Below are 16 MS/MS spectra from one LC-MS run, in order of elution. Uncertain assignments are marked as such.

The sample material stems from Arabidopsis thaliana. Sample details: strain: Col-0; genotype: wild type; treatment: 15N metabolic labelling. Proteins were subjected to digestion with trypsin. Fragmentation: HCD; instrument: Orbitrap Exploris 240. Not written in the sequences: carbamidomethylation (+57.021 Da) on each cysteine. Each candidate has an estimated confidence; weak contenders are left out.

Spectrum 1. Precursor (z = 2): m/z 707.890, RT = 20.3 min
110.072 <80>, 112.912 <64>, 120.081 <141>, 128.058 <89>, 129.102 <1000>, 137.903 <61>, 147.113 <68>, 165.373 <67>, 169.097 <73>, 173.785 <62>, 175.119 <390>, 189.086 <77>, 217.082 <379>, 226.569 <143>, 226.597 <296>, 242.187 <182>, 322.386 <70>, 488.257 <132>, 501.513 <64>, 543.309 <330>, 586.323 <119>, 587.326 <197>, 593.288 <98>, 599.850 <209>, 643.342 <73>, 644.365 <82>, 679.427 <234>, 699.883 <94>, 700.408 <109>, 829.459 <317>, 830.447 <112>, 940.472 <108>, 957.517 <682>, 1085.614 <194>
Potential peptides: {"SEIKQELVNAQR": 0.99}
Elemental formula: C59H103N19O21
What each peak is:
y1: 175.12
a2: 189.09
b2: 217.08
int IK: 242.19
y4: 488.26
y9 2+: 543.31
b5: 586.32
y5: 587.33
y10 2+: 599.85
y6: 700.41
y7: 829.46
y8-NH3: 940.47
y8: 957.52
y9: 1085.61

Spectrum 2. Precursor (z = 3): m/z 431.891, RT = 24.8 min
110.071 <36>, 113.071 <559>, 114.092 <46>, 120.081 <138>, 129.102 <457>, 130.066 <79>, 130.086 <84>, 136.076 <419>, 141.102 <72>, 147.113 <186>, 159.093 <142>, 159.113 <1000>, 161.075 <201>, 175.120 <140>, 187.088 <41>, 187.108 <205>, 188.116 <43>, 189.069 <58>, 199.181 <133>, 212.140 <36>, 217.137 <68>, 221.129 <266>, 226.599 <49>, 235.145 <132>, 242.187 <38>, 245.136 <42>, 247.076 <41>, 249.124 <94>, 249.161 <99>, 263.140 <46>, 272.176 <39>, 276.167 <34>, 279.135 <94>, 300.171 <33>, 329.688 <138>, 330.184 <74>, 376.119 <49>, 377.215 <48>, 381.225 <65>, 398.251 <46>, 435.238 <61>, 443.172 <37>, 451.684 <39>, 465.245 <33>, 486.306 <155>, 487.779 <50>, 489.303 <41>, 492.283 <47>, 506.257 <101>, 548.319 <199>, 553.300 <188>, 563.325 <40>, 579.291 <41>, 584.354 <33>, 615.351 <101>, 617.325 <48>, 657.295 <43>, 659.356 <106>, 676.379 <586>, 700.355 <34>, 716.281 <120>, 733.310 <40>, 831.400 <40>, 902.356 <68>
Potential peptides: {"GMMDELKDVKK": 0.90}
Elemental formula: C54H96N14O18S2
What each peak is:
y1-H2O: 129.10
y1-NH3: 130.09
y1: 147.11
a2: 161.08
b2: 189.07
y8 2+: 487.78
y4: 489.30
y9 2+: 553.30

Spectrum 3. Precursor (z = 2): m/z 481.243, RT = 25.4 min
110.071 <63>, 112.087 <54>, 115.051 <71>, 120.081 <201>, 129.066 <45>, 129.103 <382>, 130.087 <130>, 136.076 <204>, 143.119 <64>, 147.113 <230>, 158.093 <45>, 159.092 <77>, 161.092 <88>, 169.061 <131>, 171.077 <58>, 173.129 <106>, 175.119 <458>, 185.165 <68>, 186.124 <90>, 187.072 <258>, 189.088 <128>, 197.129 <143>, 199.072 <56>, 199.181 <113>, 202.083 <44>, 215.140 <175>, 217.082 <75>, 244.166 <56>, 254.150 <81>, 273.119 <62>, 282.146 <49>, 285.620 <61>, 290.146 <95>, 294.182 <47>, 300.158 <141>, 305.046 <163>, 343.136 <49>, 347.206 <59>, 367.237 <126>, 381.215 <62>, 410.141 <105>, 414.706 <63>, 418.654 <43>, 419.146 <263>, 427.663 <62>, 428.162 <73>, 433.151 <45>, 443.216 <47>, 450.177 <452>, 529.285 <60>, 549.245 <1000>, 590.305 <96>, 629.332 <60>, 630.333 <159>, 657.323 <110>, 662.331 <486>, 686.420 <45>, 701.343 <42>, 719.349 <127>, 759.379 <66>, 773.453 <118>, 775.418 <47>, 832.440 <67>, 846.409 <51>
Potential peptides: {"EGLIVCDR": 0.99}
Elemental formula: C39H68N12O14S | Protein: Protein TRIGALACTOSYLDIACYLGLYCEROL 2, chloroplastic (TGD2, Q9LTR2)
What each peak is:
imm R-NH3: 112.09
y1-NH3: 158.09
b2-H2O: 169.06
y1: 175.12
b2: 187.07
y2-NH3: 273.12
b3-H2O: 282.15
y2: 290.15
b3: 300.16
y3-NH3: 433.15
y3: 450.18
y4: 549.25
y5: 662.33
y6: 775.42
y7: 832.44

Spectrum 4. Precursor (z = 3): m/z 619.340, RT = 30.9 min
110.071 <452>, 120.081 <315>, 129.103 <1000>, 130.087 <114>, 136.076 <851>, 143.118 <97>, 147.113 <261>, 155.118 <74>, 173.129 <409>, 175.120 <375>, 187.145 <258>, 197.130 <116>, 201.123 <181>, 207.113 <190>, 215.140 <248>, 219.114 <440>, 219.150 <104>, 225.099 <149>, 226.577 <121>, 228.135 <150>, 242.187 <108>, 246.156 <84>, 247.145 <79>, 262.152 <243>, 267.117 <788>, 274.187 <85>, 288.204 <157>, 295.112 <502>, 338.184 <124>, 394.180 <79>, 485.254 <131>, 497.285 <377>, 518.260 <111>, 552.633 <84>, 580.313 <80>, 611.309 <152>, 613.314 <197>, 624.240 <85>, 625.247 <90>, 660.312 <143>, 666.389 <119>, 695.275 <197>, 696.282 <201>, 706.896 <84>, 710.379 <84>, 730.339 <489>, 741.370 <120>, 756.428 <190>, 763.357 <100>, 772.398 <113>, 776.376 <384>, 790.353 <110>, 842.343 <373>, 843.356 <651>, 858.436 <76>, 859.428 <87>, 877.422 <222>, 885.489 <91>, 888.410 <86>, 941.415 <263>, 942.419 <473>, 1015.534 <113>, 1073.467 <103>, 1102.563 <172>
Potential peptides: {"GSSIVRPPQTIGCTVGVK": 0.60, "another sequence or form": 0.40}
What each peak is:
y1-H2O: 129.10
y1-NH3: 130.09
y1: 147.11
y11 2+: 580.31
y13 2+: 706.90
y14 2+: 756.43
Likely co-fragmented peptide: YMVFACSDSR, 2+, precursor 618.27. Ions: y1 175.12, y2 262.15, b2 295.11, b3 394.18, y5 624.24, y6 695.28, y7 842.34, y8 941.42

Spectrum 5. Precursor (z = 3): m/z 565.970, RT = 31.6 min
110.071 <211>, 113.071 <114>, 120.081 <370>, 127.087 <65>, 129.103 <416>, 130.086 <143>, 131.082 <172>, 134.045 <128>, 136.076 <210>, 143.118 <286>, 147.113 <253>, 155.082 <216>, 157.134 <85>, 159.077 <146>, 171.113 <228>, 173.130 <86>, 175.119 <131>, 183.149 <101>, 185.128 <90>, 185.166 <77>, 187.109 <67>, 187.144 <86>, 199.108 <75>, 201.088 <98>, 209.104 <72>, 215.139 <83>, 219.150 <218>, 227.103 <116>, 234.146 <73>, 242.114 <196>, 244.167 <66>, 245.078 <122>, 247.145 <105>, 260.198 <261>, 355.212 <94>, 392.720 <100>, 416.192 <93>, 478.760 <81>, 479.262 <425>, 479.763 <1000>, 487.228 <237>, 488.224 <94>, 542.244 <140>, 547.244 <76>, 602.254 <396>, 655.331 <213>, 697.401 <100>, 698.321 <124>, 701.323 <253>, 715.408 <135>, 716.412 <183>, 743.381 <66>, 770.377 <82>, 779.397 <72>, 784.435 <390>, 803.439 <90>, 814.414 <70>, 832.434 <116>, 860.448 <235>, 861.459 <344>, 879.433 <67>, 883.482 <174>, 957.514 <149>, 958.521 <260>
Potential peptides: {"GTPESVELVSGATIHAK": 0.90}
Elemental formula: C73H122N20O26
What each peak is:
imm H: 110.07
y1-H2O: 129.10
y1-NH3: 130.09
a2: 131.08
y1: 147.11
b2: 159.08
y3: 355.21
y8 2+: 392.72
y7: 697.40
y8: 784.44

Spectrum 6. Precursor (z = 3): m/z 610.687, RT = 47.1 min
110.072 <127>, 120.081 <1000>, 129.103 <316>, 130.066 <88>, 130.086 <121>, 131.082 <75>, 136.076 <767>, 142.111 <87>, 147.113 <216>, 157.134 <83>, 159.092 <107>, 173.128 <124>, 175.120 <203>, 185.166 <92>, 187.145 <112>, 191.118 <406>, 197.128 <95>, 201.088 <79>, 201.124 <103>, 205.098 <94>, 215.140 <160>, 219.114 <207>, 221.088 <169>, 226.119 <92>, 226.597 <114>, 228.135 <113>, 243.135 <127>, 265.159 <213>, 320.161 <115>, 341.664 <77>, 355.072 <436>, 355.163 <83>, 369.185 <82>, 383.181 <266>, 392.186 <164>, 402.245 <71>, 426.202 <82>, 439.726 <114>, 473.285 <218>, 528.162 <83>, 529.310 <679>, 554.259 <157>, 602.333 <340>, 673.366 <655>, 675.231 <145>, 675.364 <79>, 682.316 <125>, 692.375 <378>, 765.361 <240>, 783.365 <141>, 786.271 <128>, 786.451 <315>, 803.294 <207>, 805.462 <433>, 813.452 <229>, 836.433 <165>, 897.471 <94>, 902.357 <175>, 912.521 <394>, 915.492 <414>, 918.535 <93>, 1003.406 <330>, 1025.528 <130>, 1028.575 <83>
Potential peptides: {"KLLNTENVILYPVSAR": 0.90}
Elemental formula: C83H140N22O24
What each peak is:
imm Y: 136.08
y1: 175.12
y5 2+: 265.16
y5: 529.31
y6: 692.38
y7: 805.46
b7: 813.45
b8: 912.52
y8: 918.54

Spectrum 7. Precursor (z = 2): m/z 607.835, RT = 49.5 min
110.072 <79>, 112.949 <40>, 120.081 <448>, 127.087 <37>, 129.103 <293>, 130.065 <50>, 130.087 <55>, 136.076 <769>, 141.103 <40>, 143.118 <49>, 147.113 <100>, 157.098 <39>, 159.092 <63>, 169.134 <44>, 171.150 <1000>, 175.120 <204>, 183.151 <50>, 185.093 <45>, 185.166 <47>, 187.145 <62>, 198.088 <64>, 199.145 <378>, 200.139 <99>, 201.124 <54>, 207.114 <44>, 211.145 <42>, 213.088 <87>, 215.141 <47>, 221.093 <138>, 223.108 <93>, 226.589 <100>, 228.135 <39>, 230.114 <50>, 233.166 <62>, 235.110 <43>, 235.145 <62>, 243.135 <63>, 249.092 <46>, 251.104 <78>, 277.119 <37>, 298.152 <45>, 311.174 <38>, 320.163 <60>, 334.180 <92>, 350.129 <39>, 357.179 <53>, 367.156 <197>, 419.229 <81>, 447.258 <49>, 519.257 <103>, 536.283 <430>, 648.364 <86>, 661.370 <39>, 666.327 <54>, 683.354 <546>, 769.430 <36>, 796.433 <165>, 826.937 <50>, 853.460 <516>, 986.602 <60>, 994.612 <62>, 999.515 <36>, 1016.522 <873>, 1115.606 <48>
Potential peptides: {"VVYGIFPTYR": 0.99}
Elemental formula: C60H87N13O14
What each peak is:
imm F: 120.08
imm Y: 136.08
a2: 171.15
y1: 175.12
b2: 199.15
int YG: 221.09
int VYG: 320.16
int YGI: 334.18
b4: 419.23
y4-NH3: 519.26
y4: 536.28
b6-H2O: 661.37
y5-NH3: 666.33
y5: 683.35
y6: 796.43
y7: 853.46
y8: 1016.52

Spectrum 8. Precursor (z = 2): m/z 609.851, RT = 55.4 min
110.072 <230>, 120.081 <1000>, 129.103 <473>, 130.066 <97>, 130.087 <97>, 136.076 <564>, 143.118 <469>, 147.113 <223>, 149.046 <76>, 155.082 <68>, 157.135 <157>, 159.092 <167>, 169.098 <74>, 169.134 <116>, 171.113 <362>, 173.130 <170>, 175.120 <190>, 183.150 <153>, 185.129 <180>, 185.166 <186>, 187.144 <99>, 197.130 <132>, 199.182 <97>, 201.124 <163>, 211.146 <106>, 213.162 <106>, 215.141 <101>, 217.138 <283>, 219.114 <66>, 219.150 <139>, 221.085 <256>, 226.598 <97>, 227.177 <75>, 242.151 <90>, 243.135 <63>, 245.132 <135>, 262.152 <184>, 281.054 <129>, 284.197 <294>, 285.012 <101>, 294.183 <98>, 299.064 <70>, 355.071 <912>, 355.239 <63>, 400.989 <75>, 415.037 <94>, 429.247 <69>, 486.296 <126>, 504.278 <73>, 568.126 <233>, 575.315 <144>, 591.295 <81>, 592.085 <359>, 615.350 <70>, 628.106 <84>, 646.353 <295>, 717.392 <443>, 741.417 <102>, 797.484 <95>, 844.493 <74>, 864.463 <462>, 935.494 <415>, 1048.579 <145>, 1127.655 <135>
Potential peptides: {"AVLAFAAALESR": 0.99}
Elemental formula: C55H91N15O16 | Protein: Radical SAM superfamily protein (At2g39670, F4IVY6)
What each peak is:
imm F: 120.08
a2: 143.12
b2: 171.11
y1: 175.12
y2: 262.15
b3: 284.20
b4: 355.24
y4: 504.28
y5: 575.32
y6: 646.35
y7: 717.39
y8: 864.46
y9: 935.49
y10: 1048.58

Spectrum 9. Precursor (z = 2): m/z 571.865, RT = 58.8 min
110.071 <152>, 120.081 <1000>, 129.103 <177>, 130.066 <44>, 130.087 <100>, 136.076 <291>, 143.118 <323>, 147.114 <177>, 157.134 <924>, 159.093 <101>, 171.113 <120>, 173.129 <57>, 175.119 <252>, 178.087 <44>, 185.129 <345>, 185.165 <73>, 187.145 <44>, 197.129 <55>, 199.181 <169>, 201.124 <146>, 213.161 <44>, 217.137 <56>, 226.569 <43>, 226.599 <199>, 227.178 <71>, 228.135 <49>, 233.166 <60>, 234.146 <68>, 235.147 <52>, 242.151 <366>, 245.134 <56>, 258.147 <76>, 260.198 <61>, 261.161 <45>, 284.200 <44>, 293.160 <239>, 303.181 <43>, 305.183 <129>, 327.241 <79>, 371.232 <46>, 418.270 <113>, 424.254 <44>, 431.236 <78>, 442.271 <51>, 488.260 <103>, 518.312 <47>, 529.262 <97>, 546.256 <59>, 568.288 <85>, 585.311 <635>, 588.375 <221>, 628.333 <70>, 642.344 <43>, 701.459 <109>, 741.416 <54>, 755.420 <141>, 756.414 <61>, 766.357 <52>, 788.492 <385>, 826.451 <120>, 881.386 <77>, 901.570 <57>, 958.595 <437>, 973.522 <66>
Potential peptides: {"ALGLSLGLIASK": 0.99}
Elemental formula: C52H95N13O15
What each peak is:
y1-H2O: 129.10
y1-NH3: 130.09
y1: 147.11
a2: 157.13
b2: 185.13
y2: 234.15
b3: 242.15
int GLS: 258.15
int LGL: 284.20
y3: 305.18
int LGLS: 371.23
y4: 418.27
b5-H2O: 424.25
b5: 442.27
y6: 588.38
y7: 701.46
y8: 788.49
y9: 901.57
y10: 958.60

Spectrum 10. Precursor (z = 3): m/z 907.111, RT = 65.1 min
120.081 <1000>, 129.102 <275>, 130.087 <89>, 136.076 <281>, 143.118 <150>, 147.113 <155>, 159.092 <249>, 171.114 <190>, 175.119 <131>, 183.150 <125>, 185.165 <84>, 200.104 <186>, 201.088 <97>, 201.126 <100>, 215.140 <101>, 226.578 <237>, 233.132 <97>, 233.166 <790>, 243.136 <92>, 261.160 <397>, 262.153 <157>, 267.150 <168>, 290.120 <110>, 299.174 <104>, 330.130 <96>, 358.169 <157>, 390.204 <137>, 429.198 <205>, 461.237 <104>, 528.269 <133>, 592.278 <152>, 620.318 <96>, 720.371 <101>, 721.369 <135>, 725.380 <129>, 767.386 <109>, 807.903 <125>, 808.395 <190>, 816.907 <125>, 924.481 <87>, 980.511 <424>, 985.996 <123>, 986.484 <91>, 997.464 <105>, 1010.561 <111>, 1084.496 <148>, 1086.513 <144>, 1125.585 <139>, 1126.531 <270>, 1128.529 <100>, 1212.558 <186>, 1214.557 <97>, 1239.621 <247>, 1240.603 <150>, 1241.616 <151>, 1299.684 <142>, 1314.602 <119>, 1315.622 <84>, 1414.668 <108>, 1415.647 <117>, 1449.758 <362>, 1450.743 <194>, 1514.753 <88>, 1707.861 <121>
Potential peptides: {"FLEASMAYVSGNPILSDEEYDKLK": 0.90}
Elemental formula: C122H187N27O41S
What each peak is:
imm F: 120.08
y1-H2O: 129.10
y1-NH3: 130.09
imm Y: 136.08
y1: 147.11
a2: 233.17
b2: 261.16
int ASM: 290.12
b3: 390.20
b4: 461.24
y10 2+: 620.32
y12 2+: 725.38
y7: 924.48
y19 2+: 1086.51
y9: 1126.53
y10: 1239.62
y12: 1449.76
y15: 1707.86

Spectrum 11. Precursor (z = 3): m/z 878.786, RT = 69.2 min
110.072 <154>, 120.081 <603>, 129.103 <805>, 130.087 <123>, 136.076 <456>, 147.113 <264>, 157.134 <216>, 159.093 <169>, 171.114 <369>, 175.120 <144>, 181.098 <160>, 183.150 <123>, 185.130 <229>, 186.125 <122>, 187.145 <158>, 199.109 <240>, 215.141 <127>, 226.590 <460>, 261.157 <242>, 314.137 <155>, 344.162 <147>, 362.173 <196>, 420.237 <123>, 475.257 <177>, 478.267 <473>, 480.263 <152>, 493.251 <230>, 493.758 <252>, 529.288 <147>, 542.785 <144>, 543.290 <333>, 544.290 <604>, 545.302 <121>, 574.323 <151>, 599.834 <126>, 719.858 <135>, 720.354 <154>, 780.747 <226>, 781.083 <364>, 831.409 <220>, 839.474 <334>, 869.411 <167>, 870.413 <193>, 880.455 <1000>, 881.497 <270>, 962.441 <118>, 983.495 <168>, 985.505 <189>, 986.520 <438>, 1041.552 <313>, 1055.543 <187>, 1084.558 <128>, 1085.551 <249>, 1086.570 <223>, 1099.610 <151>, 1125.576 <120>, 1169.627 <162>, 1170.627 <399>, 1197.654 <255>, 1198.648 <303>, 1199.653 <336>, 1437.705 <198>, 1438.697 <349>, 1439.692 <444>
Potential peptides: {"EKRDDDLLVLPTDAALFEDPSFK": 0.90}
Elemental formula: C118H184N28O40
What each peak is:
imm F: 120.08
y1-H2O: 129.10
y1-NH3: 130.09
y1: 147.11
b5-NH3 2+: 314.14
y4: 478.27
b8 2+: 493.25
b9 2+: 542.79
y7: 869.41
b8: 985.51
b9: 1084.56
b10: 1197.65
b10 isotope: 1198.65
b10 2nd isotope: 1199.65
y13: 1437.71

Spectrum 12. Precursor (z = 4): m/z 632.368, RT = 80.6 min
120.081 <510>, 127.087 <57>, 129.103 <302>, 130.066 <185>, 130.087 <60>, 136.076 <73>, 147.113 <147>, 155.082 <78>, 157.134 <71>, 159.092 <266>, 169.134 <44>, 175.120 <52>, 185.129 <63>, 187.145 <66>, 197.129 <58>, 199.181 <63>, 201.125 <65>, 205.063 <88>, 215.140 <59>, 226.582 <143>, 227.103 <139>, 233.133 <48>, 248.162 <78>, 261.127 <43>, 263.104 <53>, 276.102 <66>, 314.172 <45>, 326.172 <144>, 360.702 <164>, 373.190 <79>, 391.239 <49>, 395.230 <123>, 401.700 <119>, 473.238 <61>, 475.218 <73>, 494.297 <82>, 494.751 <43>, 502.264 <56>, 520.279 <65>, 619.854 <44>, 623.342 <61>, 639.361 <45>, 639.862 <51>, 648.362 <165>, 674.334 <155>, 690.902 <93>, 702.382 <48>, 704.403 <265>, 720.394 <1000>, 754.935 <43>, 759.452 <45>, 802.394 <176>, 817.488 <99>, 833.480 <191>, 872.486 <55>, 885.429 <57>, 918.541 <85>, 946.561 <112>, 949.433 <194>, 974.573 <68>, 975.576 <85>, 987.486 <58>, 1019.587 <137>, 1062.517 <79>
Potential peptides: {"KLKPVEGAQWTGIVTTIAIEMLK": 0.90}
Elemental formula: C116H196N28O32S
What each peak is:
y1-H2O: 129.10
y1-NH3: 130.09
y1: 147.11
imm W: 159.09
int AIE: 314.17
int PVE: 326.17
y3: 391.24
y4: 520.28
b11 2+: 619.85
b12-H2O 2+: 639.36
b12-H2O 2+ isotope: 639.86
b12 2+: 648.36
y6: 704.40
y7: 817.49
y8: 918.54
y9: 1019.59
Likely co-fragmented peptide: WAM(ox)LGVAGM(ox)LLPEVFTK, 3+, precursor 632.33. Ions: y2 248.16, y3 395.23, y4 494.30, y5 623.34, b6 674.33, y6 720.39, b8 802.39, y7 833.48, y8 946.56, b9 949.43, b10 1062.52

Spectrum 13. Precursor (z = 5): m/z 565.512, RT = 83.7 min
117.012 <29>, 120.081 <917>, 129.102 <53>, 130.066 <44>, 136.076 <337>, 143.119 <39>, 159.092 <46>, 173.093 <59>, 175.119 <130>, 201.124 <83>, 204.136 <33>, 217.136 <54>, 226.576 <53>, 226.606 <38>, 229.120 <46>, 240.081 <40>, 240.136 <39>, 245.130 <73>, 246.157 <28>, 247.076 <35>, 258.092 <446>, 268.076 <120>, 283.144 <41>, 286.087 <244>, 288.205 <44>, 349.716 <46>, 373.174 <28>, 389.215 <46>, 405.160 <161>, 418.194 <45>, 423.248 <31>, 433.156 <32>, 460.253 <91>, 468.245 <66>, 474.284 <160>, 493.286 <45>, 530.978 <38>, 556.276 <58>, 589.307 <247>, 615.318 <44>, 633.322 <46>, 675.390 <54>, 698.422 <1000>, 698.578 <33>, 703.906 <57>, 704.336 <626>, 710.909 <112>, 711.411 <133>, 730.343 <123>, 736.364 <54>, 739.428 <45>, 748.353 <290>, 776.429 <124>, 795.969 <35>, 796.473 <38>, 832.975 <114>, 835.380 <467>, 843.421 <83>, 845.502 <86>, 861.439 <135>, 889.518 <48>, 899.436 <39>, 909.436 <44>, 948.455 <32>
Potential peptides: {"LAEIKHSRLAMVAMLIFYFEAGQGK": 0.90}
Elemental formula: C130H207N33O33S2
What each peak is:
imm F: 120.08
y1-H2O: 129.10
imm Y: 136.08
y2: 204.14
y4: 389.22
y5: 460.25
b13 3+: 474.28
b12 2+: 675.39
b13 2+: 710.91
b13 2+ isotope: 711.41
y7: 736.36
b14 2+: 776.43
b15 2+: 832.98
b16 2+: 889.52
y8: 899.44

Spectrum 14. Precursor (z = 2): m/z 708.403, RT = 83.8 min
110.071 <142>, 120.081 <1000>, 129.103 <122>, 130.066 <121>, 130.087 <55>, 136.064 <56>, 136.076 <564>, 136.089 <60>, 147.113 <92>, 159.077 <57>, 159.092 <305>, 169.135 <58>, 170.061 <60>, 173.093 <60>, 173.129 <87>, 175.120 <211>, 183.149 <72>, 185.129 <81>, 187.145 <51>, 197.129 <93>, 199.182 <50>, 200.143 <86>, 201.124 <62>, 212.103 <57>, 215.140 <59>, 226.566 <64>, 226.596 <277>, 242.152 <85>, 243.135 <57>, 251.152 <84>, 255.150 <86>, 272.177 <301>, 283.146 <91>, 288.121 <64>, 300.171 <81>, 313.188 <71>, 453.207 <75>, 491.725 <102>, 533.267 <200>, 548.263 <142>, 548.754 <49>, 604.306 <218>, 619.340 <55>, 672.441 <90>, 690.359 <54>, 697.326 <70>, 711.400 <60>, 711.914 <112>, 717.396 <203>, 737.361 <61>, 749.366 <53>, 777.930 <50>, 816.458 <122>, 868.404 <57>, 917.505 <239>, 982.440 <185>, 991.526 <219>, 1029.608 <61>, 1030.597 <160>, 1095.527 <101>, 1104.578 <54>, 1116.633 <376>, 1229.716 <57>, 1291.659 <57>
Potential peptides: {"WLSDELSAILLR": 0.90}
Elemental formula: C65H106N16O19
What each peak is:
imm W: 159.09
y1: 175.12
a2: 272.18
b2: 300.17
y6: 672.44
y9: 1029.61
y10: 1116.63
y11: 1229.72
Likely co-fragmented peptide: HLSDPFGNNLLTVIAGTAER, 3+, precursor 709.04. Ions: b2 251.15, y5 533.27, y6 604.31, y7 717.40, y8 816.46, b8 868.40, y9 917.51, b9 982.44, y10 1030.60, b10 1095.53

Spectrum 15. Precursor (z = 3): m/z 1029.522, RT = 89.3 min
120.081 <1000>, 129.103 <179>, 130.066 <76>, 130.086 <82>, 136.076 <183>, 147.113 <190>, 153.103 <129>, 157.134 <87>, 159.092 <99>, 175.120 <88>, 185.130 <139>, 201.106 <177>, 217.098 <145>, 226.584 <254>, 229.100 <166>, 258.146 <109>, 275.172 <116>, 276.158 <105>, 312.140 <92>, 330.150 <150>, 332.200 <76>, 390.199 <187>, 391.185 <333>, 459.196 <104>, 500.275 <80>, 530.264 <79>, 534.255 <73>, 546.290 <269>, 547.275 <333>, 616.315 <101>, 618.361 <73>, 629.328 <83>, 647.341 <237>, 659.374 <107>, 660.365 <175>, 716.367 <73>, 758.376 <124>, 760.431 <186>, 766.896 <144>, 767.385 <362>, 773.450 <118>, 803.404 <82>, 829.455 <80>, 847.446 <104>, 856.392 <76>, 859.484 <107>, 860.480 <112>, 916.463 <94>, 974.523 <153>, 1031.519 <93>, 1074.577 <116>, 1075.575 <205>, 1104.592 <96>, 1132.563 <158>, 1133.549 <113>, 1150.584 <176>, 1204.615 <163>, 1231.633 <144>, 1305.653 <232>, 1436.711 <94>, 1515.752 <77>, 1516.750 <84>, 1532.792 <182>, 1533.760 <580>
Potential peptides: {"LAFSEVLSSDTVFSAPMTETNSLLGVDQK": 0.99}
Elemental formula: C135H216N32O48S
What each peak is:
imm F: 120.08
y1-H2O: 129.10
y1-NH3: 130.09
y1: 147.11
a2: 157.13
b2: 185.13
int PM-CO: 201.11
int PM: 229.10
y2-NH3: 258.15
y2: 275.17
int PMT-H2O: 312.14
int PMT: 330.15
b3: 332.20
y3: 390.20
b5-H2O: 530.26
y5: 546.29
b6-H2O: 629.33
b6: 647.34
y6: 659.37
y14-NH3 2+: 758.38
b7: 760.43
y14 2+: 766.90
b8-H2O: 829.46
b8: 847.45
y8: 859.48
b9-H2O: 916.46
b10-H2O: 1031.52
y10: 1074.58
b11-H2O: 1132.56
b11: 1150.58
b12-H2O: 1231.63
y14-NH3: 1515.75
y14-NH3 isotope: 1516.75
y14: 1532.79

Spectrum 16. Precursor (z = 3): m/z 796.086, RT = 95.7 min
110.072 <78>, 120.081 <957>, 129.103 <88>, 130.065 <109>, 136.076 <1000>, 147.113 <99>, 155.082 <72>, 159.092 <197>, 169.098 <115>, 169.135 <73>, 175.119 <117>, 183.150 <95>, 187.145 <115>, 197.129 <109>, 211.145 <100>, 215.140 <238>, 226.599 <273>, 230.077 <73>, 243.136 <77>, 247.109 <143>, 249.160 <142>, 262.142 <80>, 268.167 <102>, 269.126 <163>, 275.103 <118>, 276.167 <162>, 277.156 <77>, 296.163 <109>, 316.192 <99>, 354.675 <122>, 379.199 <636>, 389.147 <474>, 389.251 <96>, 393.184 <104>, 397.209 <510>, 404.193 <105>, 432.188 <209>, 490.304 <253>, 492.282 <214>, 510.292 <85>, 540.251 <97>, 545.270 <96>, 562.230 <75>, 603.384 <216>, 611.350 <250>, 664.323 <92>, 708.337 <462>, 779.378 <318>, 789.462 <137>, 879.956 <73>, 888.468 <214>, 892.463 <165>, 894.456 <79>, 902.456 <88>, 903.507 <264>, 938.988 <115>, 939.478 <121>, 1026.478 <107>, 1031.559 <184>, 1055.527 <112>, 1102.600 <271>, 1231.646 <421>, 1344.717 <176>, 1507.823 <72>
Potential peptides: {"(pyro)-QAITLTPGNYIEAQNWLTITR": 0.99}
Elemental formula: C108H168N28O33 | Protein: Photosystem I assembly protein Ycf3 (ycf3, P61843)
What each peak is:
imm Y: 136.08
a2: 155.08
imm W: 159.09
y1: 175.12
int IT-CO: 187.15
int IT-H2O: 197.13
int IT: 215.14
int IE: 243.14
int YI-CO: 249.16
a3: 268.17
int PGN: 269.13
y2: 276.17
int YI: 277.16
b3: 296.16
b4-H2O: 379.20
y3: 389.25
b4: 397.21
int PGNY: 432.19
y4: 490.30
b5-H2O: 492.28
b5: 510.29
int PGNYI: 545.27
y5: 603.38
b6: 611.35
y6: 789.46
y15-NH3 2+: 879.96
y15 2+: 888.47
y7: 903.51
y16 2+: 938.99
y8: 1031.56
y9: 1102.60
y10: 1231.65
y11: 1344.72